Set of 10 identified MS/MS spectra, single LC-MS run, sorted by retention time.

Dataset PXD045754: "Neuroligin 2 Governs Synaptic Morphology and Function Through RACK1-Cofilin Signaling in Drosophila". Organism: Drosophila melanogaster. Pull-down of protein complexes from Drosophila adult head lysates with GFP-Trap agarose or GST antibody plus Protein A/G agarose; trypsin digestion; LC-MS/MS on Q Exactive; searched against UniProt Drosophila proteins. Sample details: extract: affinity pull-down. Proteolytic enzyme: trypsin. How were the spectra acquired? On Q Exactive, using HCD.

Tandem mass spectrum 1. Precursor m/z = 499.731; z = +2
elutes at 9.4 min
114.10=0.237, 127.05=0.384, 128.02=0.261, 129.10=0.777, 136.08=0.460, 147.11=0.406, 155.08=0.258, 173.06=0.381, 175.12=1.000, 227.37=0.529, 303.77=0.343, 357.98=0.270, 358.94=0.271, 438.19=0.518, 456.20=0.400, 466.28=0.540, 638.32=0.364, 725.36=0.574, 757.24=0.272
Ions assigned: 175.12 y1+ +R; 466.28 y3+ +YK; 638.32 y5+ +GD; 725.36 y6+ +S; 173.06 b2+ +GD; 136.08 Y immonium
Ranking: {"GDTSGDYKR": 0.99}
Bond coverage: 5 of 8; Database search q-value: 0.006; Taxon: Drosophila melanogaster

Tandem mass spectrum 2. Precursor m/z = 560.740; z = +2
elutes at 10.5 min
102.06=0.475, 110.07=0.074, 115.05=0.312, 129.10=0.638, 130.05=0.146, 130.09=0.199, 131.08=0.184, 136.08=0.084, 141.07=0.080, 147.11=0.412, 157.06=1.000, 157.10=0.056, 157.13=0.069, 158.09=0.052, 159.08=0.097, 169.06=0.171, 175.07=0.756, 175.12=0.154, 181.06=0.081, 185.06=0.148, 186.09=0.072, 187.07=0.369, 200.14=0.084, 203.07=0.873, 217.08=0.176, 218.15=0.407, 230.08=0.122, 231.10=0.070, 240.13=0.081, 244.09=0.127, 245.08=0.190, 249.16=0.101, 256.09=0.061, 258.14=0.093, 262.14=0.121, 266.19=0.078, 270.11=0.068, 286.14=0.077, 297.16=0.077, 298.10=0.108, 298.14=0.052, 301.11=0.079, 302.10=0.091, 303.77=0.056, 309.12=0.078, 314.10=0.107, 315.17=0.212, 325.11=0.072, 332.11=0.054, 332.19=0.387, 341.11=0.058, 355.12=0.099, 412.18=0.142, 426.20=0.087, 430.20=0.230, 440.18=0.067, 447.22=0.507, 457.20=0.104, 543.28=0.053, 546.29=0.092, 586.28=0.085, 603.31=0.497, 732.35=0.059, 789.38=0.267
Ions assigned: 147.11 y1+ +K; 218.15 y2+ +A; 332.19 y3+ +N; 447.22 y4+ +D; 546.29 y5+ +V; 603.31 y6+ +G; 732.35 y7+ +E; 789.38 y8+ +G; 203.07 b2+ +SD; 332.11 b3+ +E; 129.10 y1-H2O+; 130.09 y1-NH3+; 200.14 y2-H2O+; 315.17 y3-NH3+; 430.20 y4-NH3+; 586.28 y6-NH3+; 185.06 b2-H2O+; 314.10 b3-H2O+; 175.07 a2+; 157.10 int(GV); 158.09 int(NA-CO); 159.08 int(EG-CO); 169.06 int(EG-H2O); 186.09 int(NA); 187.07 int(EG); 217.08 int(DE-CO); 230.08 int(DN); 244.09 int(GEG); 245.08 int(DE); 286.14 int(EGV); 301.11 int(DNA); 302.10 int(DEG); 102.06 E immonium
Ranking: {"SDEGEGVDNAK": 0.99}
Bond coverage: 9 of 10; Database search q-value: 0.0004; Taxon: Drosophila melanogaster

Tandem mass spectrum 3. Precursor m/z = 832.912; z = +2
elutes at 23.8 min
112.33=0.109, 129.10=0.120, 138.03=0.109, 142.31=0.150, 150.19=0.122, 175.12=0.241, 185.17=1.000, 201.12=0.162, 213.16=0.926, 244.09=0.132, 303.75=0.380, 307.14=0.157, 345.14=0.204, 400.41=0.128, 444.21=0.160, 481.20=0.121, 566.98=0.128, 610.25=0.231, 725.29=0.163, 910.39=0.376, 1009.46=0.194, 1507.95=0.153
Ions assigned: 307.14 y2+ +C(cam)K; 481.20 y4+ +SS; 610.25 y5+ +E; 725.29 y6+ +D; 910.39 y8+ +GK; 1009.46 y9+ +V; 213.16 b2+ +VI; 129.10 y1-H2O+; 185.17 a2+; 201.12 int(VT); 244.09 int(NE); 345.14 int(TNE); 444.21 int(VTNE)
Ranking: {"VIVTNEVGKDESSC(cam)K": 0.99}
Bond coverage: 7 of 14; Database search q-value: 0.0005

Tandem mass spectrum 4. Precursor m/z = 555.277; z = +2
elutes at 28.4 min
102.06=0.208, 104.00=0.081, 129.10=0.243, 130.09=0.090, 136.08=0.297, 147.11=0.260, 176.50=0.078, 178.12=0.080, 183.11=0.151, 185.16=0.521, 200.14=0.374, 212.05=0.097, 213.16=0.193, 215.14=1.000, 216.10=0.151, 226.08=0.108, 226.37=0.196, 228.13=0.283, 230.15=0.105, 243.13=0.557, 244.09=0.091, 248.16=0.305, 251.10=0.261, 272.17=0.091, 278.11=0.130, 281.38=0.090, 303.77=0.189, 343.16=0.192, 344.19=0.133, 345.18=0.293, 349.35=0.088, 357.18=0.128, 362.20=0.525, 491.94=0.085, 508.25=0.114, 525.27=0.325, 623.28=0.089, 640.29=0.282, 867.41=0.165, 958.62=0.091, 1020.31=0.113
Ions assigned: 147.11 y1+ +K; 248.16 y2+ +T; 362.20 y3+ +N; 525.27 y4+ +Y; 640.29 y5+ +D; 243.13 b2+ +LE; 357.18 b3+ +N; 129.10 y1-H2O+; 130.09 y1-NH3+; 230.15 y2-H2O+; 344.19 y3-H2O+; 345.18 y3-NH3+; 215.14 a2+; 200.14 int(NI-CO); 216.10 int(NT); 226.08 int(EN-H2O); 228.13 int(NI); 244.09 int(EN); 278.11 int(YN); 343.16 int(NID); 102.06 E immonium; 136.08 Y immonium
Ranking: {"LENIDYNTK": 0.99}
Bond coverage: 7 of 8; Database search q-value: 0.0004; Taxon: Drosophila melanogaster

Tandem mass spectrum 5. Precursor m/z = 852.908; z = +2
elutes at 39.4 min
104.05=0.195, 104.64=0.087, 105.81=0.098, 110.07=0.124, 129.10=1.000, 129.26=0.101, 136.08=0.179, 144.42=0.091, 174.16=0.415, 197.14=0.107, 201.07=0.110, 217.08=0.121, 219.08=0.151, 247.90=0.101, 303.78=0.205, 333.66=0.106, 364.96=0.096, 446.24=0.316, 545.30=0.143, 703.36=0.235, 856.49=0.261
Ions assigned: 446.24 y5+; 545.30 y6+ +V; 856.49 y9+ +PTL; 219.08 b2+ +MS; 129.10 y1-H2O+; 201.07 b2-H2O+; 104.05 M immonium
Ranking: {"MSESLDADPTLVGGGQK": 0.90}
Bond coverage: 4 of 16; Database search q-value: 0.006; Taxon: Drosophila melanogaster

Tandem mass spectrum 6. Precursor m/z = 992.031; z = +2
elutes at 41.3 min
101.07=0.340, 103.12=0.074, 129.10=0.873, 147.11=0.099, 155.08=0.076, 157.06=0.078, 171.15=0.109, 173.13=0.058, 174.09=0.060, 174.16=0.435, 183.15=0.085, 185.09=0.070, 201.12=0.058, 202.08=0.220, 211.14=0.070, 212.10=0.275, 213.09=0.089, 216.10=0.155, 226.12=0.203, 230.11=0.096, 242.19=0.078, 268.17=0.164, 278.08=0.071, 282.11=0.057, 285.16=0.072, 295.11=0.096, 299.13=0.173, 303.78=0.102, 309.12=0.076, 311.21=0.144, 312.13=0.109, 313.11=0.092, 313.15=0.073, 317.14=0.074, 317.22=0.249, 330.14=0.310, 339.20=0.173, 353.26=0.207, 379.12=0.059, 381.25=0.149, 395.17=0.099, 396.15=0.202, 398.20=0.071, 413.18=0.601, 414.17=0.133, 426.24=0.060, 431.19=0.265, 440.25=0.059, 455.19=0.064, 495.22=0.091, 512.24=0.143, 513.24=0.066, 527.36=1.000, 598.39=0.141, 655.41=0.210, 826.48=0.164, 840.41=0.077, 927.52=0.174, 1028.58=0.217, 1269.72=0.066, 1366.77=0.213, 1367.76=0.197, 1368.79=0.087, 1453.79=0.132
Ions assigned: 147.11 y1+ +K; 317.22 y3+ +GI; 527.36 y5+ +PI; 598.39 y6+ +A; 655.41 y7+ +G; 826.48 y9+ +GN; 927.52 y10+ +T; 1028.58 y11+ +T; 1269.72 y14+ +GAI; 1366.77 y15+ +P; 1453.79 y16+ +S; 202.08 b2+ +NS; 330.14 b3+ +Q; 431.19 b4+ +T; 129.10 y1-H2O+; 242.19 y2-H2O+; 312.13 b3-H2O+; 313.11 b3-NH3+; 413.18 b4-H2O+; 512.24 b5-H2O+; 513.24 b5-NH3+; 174.09 a2+; 155.08 int(PG); 173.13 int(TV-CO); 183.15 int(PI-CO); 185.09 int(SP); 201.12 int(TV); 211.14 int(PI); 212.10 int(QT-H2O); 216.10 int(SQ); 226.12 int(PGA); 230.11 int(QT); 268.17 int(PIG); 299.13 int(SQT-H2O); 313.15 int(SPGA); 317.14 int(SQT); 339.20 int(PGAI); 381.25 int(PIGI); 101.07 Q immonium
Ranking: {"NSQTVSPGAITTGNGAPIGIK": 0.99}
Bond coverage: 14 of 20; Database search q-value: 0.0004; Taxon: Drosophila melanogaster

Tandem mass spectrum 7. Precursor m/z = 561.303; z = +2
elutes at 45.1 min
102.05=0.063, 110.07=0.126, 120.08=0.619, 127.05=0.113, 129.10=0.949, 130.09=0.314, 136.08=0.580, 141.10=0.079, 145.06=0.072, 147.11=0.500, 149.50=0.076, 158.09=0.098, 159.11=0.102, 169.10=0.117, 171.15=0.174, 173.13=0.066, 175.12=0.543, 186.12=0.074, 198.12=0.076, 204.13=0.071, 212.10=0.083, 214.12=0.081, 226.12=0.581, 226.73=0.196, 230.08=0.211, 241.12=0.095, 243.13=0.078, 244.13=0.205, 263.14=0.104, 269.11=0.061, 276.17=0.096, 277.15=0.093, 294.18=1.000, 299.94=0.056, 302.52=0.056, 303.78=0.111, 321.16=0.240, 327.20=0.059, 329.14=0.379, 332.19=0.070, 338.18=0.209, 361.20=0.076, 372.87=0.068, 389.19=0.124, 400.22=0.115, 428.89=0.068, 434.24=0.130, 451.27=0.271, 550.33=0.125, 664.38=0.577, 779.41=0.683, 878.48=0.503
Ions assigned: 175.12 y1+ +R; 338.18 y2+ +Y; 451.27 y3+ +L; 550.33 y4+ +V; 664.38 y5+ +N; 779.41 y6+ +D; 878.48 y7+ +V; 145.06 b2+ +GS; 244.13 b3+ +V; 158.09 y1-NH3+; 321.16 y2-NH3+; 434.24 y3-NH3+; 127.05 b2-H2O+; 226.12 b3-H2O+; 186.12 int(NV-CO); 214.12 int(NV); 230.08 int(DN); 277.15 int(LY); 327.20 int(NVL); 329.14 int(VDN); 136.08 Y immonium
Ranking: {"GSVVDNVLYR": 0.99}
Bond coverage: 8 of 9; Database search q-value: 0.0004

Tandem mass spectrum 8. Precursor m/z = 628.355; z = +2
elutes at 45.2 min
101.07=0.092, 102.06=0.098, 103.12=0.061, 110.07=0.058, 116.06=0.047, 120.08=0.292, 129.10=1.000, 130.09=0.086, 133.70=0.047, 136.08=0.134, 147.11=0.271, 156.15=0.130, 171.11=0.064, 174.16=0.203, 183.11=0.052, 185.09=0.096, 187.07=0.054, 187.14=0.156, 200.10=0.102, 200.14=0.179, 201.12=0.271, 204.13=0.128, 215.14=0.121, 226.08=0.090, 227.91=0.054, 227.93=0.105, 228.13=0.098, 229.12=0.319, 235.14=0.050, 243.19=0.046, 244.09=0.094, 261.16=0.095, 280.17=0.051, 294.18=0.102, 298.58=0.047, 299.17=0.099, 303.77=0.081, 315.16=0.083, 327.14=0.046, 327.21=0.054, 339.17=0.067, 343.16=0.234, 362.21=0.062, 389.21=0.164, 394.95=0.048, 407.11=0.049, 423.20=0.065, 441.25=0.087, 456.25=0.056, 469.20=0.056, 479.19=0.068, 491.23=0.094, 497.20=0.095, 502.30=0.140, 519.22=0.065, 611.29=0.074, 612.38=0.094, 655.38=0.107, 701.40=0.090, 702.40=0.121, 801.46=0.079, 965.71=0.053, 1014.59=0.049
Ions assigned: 147.11 y1+ +K; 204.13 y2+ +G; 389.21 y4+ +GQ; 502.30 y5+ +L; 701.40 y7+ +AQ; 229.12 b2+ +VE; 343.16 b3+ +N; 456.25 b4+ +L; 129.10 y1-H2O+; 130.09 y1-NH3+; 201.12 a2+; 315.16 a3+; 299.17 int(VAQ); 101.07 Q immonium; 102.06 E immonium
Ranking: {"VENLVAQLGQGK": 0.99}
Bond coverage: 8 of 11; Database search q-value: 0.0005; Taxon: Drosophila melanogaster

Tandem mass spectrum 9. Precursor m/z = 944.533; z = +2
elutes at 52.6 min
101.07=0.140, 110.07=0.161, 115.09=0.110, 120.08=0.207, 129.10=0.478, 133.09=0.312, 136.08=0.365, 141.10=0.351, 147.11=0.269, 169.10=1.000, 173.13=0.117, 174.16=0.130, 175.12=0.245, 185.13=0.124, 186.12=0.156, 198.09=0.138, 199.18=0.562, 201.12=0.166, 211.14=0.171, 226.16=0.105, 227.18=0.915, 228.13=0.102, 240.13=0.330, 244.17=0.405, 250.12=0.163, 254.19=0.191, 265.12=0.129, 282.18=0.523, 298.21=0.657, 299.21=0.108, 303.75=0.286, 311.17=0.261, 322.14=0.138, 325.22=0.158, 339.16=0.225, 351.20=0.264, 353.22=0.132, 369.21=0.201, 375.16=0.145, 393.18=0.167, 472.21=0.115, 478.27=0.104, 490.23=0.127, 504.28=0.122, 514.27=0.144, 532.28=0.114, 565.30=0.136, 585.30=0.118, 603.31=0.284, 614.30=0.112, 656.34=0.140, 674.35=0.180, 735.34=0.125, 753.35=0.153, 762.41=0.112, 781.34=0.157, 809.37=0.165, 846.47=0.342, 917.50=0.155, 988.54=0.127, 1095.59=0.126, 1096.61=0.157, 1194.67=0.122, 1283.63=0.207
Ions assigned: 147.11 y1+ +K; 244.17 y2+ +P; 478.27 y4+ +YA; 565.30 y5+ +S; 846.47 y8+ +PAI; 917.50 y9+ +A; 988.54 y10+ +A; 227.18 b2+ +LL; 298.21 b3+ +A; 129.10 y1-H2O+; 226.16 y2-H2O+; 199.18 a2+; 240.13 int(AAP); 282.18 int(PAI); 311.17 int(AAPA); 322.14 int(SYA); 353.22 int(LAAP); 369.21 int(PAIS); 393.18 int(SYAA); 603.31 int(PAISYA); 136.08 Y immonium
Ranking: {"LLAAPAISYAAPAISYAPK": 0.99}
Bond coverage: 9 of 18; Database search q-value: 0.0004

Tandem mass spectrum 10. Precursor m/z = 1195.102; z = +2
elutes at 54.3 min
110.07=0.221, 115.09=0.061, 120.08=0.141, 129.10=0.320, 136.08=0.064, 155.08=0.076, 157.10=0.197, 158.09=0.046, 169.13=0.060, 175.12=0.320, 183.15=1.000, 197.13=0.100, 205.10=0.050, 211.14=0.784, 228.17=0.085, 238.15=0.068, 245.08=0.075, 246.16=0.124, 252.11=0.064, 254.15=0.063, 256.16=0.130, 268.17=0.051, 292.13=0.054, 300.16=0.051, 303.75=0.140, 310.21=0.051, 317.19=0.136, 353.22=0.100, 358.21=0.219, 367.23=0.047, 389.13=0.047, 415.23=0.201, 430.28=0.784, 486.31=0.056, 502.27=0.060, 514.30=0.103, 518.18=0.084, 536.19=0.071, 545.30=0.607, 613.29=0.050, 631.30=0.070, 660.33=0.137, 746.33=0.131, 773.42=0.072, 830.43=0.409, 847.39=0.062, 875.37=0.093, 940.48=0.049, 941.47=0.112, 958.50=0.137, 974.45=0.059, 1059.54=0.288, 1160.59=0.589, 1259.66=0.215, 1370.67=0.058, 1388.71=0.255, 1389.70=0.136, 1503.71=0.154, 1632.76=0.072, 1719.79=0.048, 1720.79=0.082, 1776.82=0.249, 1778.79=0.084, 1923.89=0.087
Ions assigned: 175.12 y1+ +R; 246.16 y2+ +A; 317.19 y3+ +A; 430.28 y4+ +L; 545.30 y5+ +D; 660.33 y6+ +D; 773.42 y7+ +L; 830.43 y8+ +G; 958.50 y9+ +Q; 1059.54 y10+ +T; 1160.59 y11+ +T; 1259.66 y12+ +V; 1388.71 y13+ +E; 1503.71 y14+ +D; 1632.76 y15+ +E; 1719.79 y16+ +S; 1776.82 y17+ +G; 1923.89 y18+ +F; 157.10 b2+ +GV; 256.16 b3+ +V; 353.22 b4+ +P; 158.09 y1-NH3+; 300.16 y3-NH3+; 940.48 y9-H2O+; 941.47 y9-NH3+; 238.15 b3-H2O+; 129.10 a2+; 228.17 a3+; 169.13 int(VP-CO); 183.15 int(PL-CO); 197.13 int(VP); 205.10 int(FG); 211.14 int(PL); 245.08 int(ED); 292.13 int(FGS); 310.21 int(VPL); 358.21 int(PLF); 389.13 int(GSED); 415.23 int(PLFG); 502.27 int(PLFGS); 120.08 F immonium; 1720.79 y16+ M+1
Ranking: {"GVVPLFGSEDEVTTQGLDDLAAR": 0.99}
Bond coverage: 21 of 22; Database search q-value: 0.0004